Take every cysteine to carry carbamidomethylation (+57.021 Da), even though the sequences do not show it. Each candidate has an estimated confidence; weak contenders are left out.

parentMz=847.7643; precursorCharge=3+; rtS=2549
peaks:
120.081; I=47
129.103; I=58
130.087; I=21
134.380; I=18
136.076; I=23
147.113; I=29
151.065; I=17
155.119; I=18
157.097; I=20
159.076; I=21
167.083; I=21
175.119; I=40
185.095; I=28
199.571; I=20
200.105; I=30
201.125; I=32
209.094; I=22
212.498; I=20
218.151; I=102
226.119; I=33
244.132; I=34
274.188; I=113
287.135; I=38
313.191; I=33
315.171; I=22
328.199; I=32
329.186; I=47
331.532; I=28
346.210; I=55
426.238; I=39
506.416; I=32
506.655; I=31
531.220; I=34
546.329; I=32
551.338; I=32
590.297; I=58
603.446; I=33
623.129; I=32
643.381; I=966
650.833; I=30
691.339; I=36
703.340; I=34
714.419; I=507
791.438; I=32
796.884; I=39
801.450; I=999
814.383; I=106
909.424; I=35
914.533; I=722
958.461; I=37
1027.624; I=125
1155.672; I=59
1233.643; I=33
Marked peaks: 147.113 y1 +K, 218.151 y2 +A, 346.210 y3 +Q, 546.329 y5 +SL, 643.381 y6 +P, 714.419 y7 +A, 801.450 y8 +S, 914.533 y9 +I, 1027.624 y10 +L, 1155.672 y11 +Q, 244.132 b2 +DK, 315.171 b3 +A, 590.297 b5 +FQ, 691.339 b6 +T, 909.424 b8 +M(ox)A, 814.383 b15^2, 129.103 y1-H2O, 130.087 y1-NH3, 201.125 y2-NH3, 328.199 y3-H2O, 329.186 y3-NH3, 313.191 y6-H2O^2, 226.119 b2-H2O, 287.135 b5-NH3^2, 157.097 PS-CO internal, 159.076 SA internal, 167.083 PS-H2O internal, 185.095 PS internal, 200.105 AQ internal, 426.238 PSLQ internal, 120.081 Imm-F
Best candidate: DKAFQTM(ox)ATMSSAQLISAPSLQAK [0.85]; DKAFQTMATM(ox)SSAQLISAPSLQAK [0.10]
Modifications: oxidation on M7
Chemical formula: C108H181N29O37S2
Theoretical neutral mass: 2540.2615 Da
Error: +3.8 ppm
Bonds covered: 15 of 23
Source protein: Transcriptional enhancer factor TEF-4 (TEAD2, Q15562)
Precursor neutral mass: 2540.271 Da

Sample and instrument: The sample originates from Homo sapiens. The protease here was trypsin. Which fragmentation method? HCD.